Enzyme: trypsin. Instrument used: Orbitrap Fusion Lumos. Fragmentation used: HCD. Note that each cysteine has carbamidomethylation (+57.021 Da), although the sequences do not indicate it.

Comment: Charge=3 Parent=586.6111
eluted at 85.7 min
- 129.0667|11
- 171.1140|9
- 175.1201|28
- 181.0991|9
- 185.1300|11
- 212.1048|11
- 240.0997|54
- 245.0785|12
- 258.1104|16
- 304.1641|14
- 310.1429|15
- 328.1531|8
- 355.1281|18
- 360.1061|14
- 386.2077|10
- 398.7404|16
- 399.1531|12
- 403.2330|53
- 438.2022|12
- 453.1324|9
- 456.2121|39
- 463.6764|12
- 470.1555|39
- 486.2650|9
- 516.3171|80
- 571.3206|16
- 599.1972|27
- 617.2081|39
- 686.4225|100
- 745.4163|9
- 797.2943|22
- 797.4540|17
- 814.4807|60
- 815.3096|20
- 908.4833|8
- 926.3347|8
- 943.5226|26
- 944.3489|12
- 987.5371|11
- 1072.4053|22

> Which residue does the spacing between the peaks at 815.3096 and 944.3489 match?
gap=129.0393; residue=glutamate (E); residue mass=129.0426

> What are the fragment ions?
- 175.1201: y1
- 304.1641: y2
- 403.2330: y3
- 516.3171: y4
- 686.4225: y6
- 814.4807: y7
- 943.5226: y8
- 571.3206: y10(2+)
- 258.1104: b2
- 617.2081: b5
- 815.3096: b7
- 944.3489: b8
- 1072.4053: b9
- 386.2077: y3-17
- 797.4540: y7-17
- 398.7404: y7-18(2+)
- 240.0997: b2-18
- 355.1281: b3-18
- 470.1555: b4-18
- 599.1972: b5-18
- 797.2943: b7-18
- 926.3347: b8-18
- 171.1140: internal VA
- 185.1300: internal AI
- 245.0785: internal DE
- 310.1429: internal EPT-18
- 328.1531: internal EPT
- 360.1061: internal DDE
- 456.2121: internal PTEQ

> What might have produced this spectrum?
EQDDEPTEQVAIVER
Estimated confidence: secure